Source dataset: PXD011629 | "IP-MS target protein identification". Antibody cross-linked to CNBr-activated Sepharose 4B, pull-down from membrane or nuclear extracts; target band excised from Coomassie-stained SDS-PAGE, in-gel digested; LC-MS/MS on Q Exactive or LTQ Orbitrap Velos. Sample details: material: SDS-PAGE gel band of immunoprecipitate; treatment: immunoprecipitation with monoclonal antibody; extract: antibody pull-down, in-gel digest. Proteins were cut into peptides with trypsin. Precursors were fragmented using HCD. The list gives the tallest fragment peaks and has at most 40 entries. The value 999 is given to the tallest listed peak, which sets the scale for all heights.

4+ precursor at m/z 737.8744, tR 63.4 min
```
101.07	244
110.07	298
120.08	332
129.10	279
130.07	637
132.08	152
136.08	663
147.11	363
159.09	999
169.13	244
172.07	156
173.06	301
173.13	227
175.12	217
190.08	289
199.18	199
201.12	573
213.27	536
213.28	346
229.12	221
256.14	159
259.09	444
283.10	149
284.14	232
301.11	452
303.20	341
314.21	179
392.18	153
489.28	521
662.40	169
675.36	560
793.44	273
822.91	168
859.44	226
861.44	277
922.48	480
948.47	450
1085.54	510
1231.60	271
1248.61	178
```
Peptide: DGQVTFLHVFHHSVLPWSWWWGVK (prob. 90%)
Elemental formula: C146H194N36O31
Explained intensity: 58%
Backbone bonds with an ion: 9 of 23
Peak labels: Q immonium = 101.07, H immonium = 110.07, F immonium = 120.08, y1-H2O = 129.10, y1 = 147.11, W immonium = 159.09, b2 = 173.06, int(VT-CO) = 173.13, int(VT) = 201.12, int(PW-CO) = 256.14, b3-H2O = 283.10, int(PW) = 284.14, b3 = 301.11, y3 = 303.20, y4 = 489.28, y5 = 675.36, b15^2+ = 859.44, y6 = 861.44, y7 = 948.47, y17-H2O^2+ = 1085.54, y9 = 1231.60